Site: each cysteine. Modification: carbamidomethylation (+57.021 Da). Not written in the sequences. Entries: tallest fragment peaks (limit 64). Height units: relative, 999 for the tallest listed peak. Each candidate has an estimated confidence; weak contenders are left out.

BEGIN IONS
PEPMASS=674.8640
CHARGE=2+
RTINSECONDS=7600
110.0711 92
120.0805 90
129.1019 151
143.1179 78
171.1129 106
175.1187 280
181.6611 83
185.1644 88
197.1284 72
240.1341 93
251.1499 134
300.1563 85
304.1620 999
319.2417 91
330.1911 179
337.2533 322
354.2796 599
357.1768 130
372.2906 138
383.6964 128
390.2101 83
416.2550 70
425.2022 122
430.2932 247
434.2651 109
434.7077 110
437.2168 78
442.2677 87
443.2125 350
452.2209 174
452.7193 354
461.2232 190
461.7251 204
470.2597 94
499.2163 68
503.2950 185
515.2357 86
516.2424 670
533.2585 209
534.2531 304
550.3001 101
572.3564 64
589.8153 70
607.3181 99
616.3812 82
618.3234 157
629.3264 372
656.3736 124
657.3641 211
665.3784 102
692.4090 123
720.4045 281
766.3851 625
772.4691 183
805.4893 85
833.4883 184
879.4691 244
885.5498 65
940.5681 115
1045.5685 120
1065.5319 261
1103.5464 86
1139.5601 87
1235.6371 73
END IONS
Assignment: IGLGEIHLPDER
Estimated probability: 99%
Close rivals: none
Elemental formula: C59H97N17O19 | Monoisotopic mass: 1347.7147 Da | Error: -0.9 ppm | Share of listed intensity explained: 48% | Cleavages seen: 9 of 11 | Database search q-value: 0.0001 | Protein match: Trehalose monomycolate exporter MmpL3 (mmpL3, P9WJV5) | Position in protein: 744-755 | Organism: Mycobacterium tuberculosis | Residues the ladder does not order: G4-E5, P9-D10
Annotation: 110.0711 (Imm-H), 143.1179 (a2), 171.1129 (b2), 175.1187 (y1), 251.1499 (int IH), 300.1563 (int LGE), 304.1620 (y2), 357.1768 (int GLGE), 383.6964 (y6++), 437.2168 (int GEIH), 442.2677 (a5), 470.2597 (b5), 499.2163 (y4-NH3), 516.2424 (y4), 589.8153 (y10++), 618.3234 (y11++), 629.3264 (y5), 692.4090 (a7), 720.4045 (b7), 766.3851 (y6), 805.4893 (a8), 833.4883 (b8), 879.4691 (y7), 1045.5685 (b10), 1065.5319 (y9), 1235.6371 (y11)
Further peaks fit a co-eluting peptide: ISGLPVVDDDGALVGIITNR/3 at m/z 675.37, with 390.2101 (y3), 503.2950 (y4), 616.3812 (y5), 772.4691 (y7), 885.5498 (y8), 1139.5601 (b12)

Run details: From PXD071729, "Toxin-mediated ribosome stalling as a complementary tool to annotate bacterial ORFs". Sample organism: Mycobacterium tuberculosis H37Rv. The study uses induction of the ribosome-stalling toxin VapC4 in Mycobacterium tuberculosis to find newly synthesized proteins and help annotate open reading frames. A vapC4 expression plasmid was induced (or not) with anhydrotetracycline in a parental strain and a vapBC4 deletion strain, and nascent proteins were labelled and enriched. Proteins were cut into peptides with trypsin. Instrument: Orbitrap Eclipse.